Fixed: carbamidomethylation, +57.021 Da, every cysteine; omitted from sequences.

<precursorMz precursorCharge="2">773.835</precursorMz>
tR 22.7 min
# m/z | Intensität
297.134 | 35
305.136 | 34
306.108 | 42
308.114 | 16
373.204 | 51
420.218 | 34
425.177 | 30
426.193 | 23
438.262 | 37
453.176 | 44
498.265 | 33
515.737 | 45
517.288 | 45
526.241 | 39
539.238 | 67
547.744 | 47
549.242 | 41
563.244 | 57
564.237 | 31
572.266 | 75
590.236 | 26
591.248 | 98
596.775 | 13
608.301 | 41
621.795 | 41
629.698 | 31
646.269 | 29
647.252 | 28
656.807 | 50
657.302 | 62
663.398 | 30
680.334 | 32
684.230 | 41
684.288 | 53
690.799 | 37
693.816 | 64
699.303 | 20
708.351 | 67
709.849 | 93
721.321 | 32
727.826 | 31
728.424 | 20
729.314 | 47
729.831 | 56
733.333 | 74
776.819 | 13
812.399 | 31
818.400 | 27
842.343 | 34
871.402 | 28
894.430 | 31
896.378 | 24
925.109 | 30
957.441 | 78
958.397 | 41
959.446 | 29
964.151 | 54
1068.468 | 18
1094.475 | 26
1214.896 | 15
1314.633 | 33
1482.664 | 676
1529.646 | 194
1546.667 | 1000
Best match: M[Oxidation]SAFHGQM[Oxidation]GMYVR (0.60); else M[Oxidation]SAFHGQMGM[Oxidation]YVR (0.30)
The peaks do not settle the modification site.
Protein's organism: Caulobacter vibrioides
Peak assignments (top candidate):
mz,ion
957.441,y(8)
1094.475,y(9)
547.744,y(9)(2+)
656.807,y(11)(2+)
306.108,b(3)
453.176,b(4)
590.236,b(5)
647.252,b(6)
420.218,y(3)-NH3
539.238,y(9)-NH3(2+)
526.241,b(5)-CH4SO

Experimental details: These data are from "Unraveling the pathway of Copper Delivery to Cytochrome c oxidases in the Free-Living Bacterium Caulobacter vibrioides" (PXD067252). Biological source: Caulobacter vibrioides NA1000. Sample conditions: strain: NA1000; material: whole cells. The peptides result from digestion with trypsin. The spectra were recorded on timsTOF Pro.